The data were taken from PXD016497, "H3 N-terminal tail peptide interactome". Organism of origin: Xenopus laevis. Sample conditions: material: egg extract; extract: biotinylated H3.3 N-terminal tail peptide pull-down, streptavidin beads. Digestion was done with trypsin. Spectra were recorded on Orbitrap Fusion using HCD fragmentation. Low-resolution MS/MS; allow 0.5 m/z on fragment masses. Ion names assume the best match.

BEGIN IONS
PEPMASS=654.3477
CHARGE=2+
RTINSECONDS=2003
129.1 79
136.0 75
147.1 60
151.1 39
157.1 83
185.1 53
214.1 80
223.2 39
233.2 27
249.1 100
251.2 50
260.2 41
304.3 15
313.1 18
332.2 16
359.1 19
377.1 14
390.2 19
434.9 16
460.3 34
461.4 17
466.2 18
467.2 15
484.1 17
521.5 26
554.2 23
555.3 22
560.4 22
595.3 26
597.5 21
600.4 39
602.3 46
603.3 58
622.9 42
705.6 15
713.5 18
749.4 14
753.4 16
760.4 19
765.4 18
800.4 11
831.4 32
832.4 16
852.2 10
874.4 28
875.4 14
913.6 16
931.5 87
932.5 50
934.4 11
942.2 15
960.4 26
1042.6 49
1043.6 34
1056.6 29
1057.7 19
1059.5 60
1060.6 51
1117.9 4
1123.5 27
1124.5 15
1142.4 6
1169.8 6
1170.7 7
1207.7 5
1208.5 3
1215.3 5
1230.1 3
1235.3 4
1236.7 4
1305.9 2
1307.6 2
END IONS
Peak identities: y1-H2O = 129.1, y1 = 147.1, b2 = 249.1, y2 = 260.2, b3-H2O = 359.1, b3 = 377.1, y4 = 460.3, y9 2+ = 466.2, b7 = 749.4, y8 = 874.4, y8 iso1 = 875.4, y9 = 931.5, y9 iso1 = 932.5, y10 = 1059.5, y10 iso1 = 1060.6
Candidate peptides:
1. TM[Oxidation]QGSEVVTVLK | 0.99
Modifications: oxidation on M2; Chemical formula: C55H98N14O20S; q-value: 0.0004; Measured neutral mass: 1306.681 Da